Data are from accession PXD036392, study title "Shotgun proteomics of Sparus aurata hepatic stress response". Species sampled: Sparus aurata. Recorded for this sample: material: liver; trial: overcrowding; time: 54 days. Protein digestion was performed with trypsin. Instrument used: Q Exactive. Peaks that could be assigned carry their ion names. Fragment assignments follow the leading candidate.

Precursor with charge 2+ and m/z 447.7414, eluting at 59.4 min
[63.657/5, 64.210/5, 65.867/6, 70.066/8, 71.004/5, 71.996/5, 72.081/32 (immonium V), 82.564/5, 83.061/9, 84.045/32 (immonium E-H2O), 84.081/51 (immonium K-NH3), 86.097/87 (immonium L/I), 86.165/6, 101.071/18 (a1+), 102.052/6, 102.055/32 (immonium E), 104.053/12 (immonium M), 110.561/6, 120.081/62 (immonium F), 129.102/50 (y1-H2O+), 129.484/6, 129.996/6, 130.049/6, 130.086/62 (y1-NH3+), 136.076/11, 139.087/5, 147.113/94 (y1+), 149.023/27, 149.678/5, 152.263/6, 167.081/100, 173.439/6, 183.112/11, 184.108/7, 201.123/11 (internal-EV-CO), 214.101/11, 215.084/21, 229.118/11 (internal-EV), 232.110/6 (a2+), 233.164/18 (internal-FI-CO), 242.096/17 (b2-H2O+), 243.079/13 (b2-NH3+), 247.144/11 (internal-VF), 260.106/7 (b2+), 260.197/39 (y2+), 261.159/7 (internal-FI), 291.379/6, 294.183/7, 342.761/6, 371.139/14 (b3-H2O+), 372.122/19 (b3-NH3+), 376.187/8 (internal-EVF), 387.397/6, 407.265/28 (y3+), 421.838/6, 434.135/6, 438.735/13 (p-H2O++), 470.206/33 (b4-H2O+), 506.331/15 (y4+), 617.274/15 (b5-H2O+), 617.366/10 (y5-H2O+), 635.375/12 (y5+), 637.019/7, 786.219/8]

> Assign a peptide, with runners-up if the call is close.
  QMEVFIK (0.99)